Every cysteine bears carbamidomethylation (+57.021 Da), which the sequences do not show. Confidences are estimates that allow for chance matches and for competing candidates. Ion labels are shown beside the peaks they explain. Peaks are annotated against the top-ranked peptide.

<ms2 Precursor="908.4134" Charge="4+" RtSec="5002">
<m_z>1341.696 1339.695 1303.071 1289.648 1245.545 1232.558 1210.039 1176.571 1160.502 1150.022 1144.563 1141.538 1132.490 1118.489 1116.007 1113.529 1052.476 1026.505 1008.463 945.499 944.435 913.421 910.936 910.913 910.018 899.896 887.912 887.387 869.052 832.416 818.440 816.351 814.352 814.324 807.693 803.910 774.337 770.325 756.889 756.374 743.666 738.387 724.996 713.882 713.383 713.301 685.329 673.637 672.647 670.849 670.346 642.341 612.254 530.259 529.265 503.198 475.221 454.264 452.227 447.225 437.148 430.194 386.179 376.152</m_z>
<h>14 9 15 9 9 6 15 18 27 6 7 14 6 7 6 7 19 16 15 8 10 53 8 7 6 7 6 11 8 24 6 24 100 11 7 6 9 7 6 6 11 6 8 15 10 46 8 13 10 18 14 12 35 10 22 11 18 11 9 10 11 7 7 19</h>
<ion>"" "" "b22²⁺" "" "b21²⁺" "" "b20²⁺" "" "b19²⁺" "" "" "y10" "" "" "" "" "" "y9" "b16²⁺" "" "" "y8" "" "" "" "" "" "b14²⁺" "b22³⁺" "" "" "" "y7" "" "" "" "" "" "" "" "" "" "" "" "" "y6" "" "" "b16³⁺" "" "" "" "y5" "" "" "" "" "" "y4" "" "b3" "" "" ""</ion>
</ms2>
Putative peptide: FCEEFFPGHHPQIFLESCGVADLVTTCYGGR (0.90)
Modified residues: only the fixed ones | Chemical formula: C162H232N42O48S3 | Precursor error: +2.2 ppm | Backbone bonds with an ion: 12 of 30 | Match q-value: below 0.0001 | Order not fixed by the main ion series: F1-E3, E4-F14, L15-E16, S17-G19, Y28-R31

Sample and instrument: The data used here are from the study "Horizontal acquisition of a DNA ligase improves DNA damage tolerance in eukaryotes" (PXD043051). Sampled organism(s): Adineta vaga. The sample: material: whole animal soluble protein extract. Digestion protease: trypsin. Instrument | timsTOF Pro.